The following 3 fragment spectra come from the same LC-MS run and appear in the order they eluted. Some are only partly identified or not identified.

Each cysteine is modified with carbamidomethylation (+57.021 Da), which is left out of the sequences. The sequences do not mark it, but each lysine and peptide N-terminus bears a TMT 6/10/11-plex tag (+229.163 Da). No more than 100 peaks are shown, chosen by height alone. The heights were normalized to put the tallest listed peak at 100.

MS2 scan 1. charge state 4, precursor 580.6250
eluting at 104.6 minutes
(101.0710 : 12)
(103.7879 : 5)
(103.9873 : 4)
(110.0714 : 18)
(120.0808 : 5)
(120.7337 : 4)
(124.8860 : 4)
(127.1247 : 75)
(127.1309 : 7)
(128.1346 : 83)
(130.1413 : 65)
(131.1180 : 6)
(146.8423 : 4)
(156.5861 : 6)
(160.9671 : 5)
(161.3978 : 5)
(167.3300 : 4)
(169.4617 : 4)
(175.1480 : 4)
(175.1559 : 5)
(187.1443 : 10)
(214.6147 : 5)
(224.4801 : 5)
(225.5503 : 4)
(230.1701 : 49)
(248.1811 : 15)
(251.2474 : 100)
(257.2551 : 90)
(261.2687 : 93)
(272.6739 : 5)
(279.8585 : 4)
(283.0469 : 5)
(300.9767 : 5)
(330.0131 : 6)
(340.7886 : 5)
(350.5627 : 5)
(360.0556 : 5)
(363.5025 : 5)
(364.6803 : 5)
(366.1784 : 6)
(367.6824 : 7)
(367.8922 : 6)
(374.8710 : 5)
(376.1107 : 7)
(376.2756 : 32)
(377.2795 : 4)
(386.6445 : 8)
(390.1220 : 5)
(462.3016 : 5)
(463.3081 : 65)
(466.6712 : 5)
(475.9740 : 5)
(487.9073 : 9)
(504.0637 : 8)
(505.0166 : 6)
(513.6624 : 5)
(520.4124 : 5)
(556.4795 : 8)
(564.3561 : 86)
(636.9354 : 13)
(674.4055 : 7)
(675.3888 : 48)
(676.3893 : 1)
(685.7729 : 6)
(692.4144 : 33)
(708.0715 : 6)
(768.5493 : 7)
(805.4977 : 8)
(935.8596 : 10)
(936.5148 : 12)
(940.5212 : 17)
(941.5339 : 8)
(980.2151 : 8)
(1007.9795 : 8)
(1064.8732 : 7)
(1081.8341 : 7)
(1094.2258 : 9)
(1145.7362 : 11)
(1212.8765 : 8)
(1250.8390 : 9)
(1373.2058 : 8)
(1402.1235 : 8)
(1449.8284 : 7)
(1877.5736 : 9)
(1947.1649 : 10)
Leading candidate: KKDLGALTLQTSK [90%]
Formula: C93[13C]16H191N21[15N]4O28
Residues whose order the peaks leave open: K1-T8
Peak identities: 101.0710: imm Q, 127.1247: tag reporter, 127.1309: tag reporter, 128.1346: tag reporter, 130.1413: tag reporter, 230.1701: tag ion, 376.2756: y1, 377.2795: y1 iso1, 463.3081: y2, 564.3561: y3, 674.4055: y4-H2O, 675.3888: y4-NH3, 676.3893: y4-NH3 iso1, 692.4144: y4, 805.4977: y5

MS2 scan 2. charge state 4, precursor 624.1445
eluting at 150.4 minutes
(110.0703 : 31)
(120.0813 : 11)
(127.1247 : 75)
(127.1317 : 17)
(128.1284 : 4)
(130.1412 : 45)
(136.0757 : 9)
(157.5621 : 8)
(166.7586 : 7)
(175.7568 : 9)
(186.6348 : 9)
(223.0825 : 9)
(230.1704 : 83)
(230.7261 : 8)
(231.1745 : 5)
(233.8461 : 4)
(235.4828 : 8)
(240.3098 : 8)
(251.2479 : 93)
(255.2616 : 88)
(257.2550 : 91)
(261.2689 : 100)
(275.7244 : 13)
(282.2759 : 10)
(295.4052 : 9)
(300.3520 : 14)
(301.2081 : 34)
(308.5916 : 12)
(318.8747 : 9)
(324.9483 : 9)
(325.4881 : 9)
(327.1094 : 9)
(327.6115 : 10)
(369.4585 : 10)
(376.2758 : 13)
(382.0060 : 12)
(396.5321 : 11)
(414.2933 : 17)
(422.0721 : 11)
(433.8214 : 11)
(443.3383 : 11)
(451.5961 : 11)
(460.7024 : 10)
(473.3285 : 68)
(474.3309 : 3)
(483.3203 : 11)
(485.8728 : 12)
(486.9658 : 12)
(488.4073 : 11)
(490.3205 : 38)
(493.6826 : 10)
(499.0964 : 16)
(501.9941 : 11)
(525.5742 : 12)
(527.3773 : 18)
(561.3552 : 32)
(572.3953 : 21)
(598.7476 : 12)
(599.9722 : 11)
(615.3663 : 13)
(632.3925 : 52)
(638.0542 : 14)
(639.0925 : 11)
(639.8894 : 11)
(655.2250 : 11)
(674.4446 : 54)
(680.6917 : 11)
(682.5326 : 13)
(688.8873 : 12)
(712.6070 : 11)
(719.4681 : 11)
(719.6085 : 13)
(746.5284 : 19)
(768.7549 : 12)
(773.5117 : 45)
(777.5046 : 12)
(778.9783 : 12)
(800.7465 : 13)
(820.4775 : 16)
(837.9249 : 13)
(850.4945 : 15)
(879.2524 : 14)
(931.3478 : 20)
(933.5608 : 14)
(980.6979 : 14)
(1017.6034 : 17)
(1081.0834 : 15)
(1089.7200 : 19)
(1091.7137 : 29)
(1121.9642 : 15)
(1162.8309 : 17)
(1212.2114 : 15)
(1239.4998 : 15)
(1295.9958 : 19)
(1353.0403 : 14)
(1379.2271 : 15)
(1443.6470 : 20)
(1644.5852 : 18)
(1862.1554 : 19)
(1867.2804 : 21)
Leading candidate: KKFENLLTSLAANK [75%]
Peak identities: 120.0813: imm F, 127.1247: tag reporter, 127.1317: tag reporter, 128.1284: tag reporter, 130.1412: tag reporter, 230.1704: tag ion, 231.1745: tag ion iso1, 376.2758: y1, 483.3203: b6³⁺, 490.3205: y2, 561.3552: y3, 615.3663: y4-NH3, 632.3925: y4, 933.5608: y7, 1862.1554: b10

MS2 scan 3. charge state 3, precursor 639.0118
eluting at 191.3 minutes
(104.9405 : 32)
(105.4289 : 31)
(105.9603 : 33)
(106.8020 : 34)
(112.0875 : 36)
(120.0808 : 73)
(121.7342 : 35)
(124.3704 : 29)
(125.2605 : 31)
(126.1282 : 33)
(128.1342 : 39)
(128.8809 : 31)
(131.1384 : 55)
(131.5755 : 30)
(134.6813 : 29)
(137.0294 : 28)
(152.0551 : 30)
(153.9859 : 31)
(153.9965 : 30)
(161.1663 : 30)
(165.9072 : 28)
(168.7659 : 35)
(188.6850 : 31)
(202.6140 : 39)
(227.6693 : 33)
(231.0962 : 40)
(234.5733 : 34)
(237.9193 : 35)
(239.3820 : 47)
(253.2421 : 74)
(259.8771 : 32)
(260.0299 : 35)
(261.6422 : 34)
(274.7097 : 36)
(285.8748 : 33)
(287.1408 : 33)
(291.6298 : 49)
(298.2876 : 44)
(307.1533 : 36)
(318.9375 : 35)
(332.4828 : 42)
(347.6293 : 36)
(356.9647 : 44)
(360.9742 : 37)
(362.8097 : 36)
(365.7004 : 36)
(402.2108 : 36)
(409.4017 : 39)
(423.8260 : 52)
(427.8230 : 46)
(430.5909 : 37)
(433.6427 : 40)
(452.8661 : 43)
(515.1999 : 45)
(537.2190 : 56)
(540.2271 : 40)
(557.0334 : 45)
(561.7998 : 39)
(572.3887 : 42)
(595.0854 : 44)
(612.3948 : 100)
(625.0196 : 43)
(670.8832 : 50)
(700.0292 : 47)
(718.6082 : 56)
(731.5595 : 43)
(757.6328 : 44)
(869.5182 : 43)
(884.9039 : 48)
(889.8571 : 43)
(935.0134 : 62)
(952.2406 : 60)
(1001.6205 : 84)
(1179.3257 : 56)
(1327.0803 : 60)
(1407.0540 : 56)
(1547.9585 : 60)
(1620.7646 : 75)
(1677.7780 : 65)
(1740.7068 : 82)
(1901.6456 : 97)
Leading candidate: no peptide assigned

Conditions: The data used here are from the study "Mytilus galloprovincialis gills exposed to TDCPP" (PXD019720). Material from Mytilus galloprovincialis was analysed. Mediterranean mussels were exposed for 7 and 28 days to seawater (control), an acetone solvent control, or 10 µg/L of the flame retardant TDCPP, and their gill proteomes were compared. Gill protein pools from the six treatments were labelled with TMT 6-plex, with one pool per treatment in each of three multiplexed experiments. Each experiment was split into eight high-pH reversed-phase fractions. Sample conditions: run type: fraction series; material: gills; mixed conditions: control, solvent control (acetone) and TDCPP 10 µg/L at 7 and 28 days; extract: high pH reversed-phase peptide fraction; fraction: fraction 8. Digest: trypsin. Measured on LTQ Orbitrap Elite.